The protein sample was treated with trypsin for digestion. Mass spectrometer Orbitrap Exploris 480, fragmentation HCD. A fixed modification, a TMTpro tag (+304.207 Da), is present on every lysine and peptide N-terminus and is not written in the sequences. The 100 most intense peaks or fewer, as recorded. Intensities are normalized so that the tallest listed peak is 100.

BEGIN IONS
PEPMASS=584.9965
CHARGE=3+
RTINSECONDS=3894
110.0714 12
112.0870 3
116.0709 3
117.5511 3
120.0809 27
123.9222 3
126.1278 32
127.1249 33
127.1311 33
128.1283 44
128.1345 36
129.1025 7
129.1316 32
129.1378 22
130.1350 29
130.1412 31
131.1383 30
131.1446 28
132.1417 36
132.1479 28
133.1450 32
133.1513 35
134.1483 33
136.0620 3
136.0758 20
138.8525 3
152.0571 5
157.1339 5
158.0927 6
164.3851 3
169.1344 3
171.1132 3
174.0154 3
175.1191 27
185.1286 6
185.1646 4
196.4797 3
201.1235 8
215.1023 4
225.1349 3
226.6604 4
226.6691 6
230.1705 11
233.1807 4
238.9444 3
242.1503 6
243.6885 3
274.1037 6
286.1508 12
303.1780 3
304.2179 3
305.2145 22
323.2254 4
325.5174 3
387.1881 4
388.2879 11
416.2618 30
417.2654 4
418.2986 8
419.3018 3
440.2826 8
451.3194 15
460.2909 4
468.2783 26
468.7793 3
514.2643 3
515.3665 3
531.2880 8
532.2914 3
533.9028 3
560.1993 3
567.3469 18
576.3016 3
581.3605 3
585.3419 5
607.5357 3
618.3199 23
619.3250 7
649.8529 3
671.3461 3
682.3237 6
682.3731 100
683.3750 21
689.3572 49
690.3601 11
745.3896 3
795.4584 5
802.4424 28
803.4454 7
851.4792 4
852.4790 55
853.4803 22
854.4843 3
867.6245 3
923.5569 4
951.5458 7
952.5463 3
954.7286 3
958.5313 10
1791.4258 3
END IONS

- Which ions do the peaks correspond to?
  175.1191 -> y(1) +R, 303.1780 -> y(2) +Q, 416.2618 -> y(3) +L, 531.2880 -> y(4) +D, 618.3199 -> y(5) +S, 689.3572 -> y(6) +A, 802.4424 -> y(7) +L, 958.5313 -> y(9) +GV, 468.2783 -> b(1) +Y, 567.3469 -> b(2) +V, 682.3731 -> b(3) +D, 795.4584 -> b(4) +I, 852.4790 -> b(5) +G, 951.5458 -> b(6) +V, 158.0927 -> y(1)-17, 286.1508 -> y(2)-17, 514.2643 -> y(4)-17, 671.3461 -> y(6)-18, 440.2826 -> a(1), 923.5569 -> a(6), 157.1339 -> LA-28 internal, 171.1132 -> IG internal, 185.1286 -> LA internal, 215.1023 -> VD internal, 242.1503 -> LQ internal, 274.1037 -> ASD internal, 387.1881 -> LASD internal, 112.0870 -> imm. R-17, 136.0758 -> imm. Y, 305.2145 -> intact tag, 126.1278 -> reporter ion, 127.1249 -> reporter ion, 127.1311 -> reporter ion, 128.1283 -> reporter ion, 128.1345 -> reporter ion, 129.1316 -> reporter ion, 129.1378 -> reporter ion, 130.1350 -> reporter ion, 130.1412 -> reporter ion, 131.1383 -> reporter ion, 131.1446 -> reporter ion, 132.1417 -> reporter ion, 132.1479 -> reporter ion, 133.1450 -> reporter ion, 133.1513 -> reporter ion, 134.1483 -> reporter ion, 417.2654 -> y(3) iso1, 532.2914 -> y(4) iso1, 619.3250 -> y(5) iso1, 683.3750 -> b(3) iso1, 690.3601 -> y(6) iso1, 803.4454 -> y(7) iso1, 853.4803 -> b(5) iso1, 854.4843 -> b(5) iso2, 952.5463 -> b(6) iso1

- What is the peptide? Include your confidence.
  YVDIGVLASDLQR (near certain, 99%)

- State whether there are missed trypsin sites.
  Zero.

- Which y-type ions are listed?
  y1, y2, y3, y4, y5, y6, y7 and y9.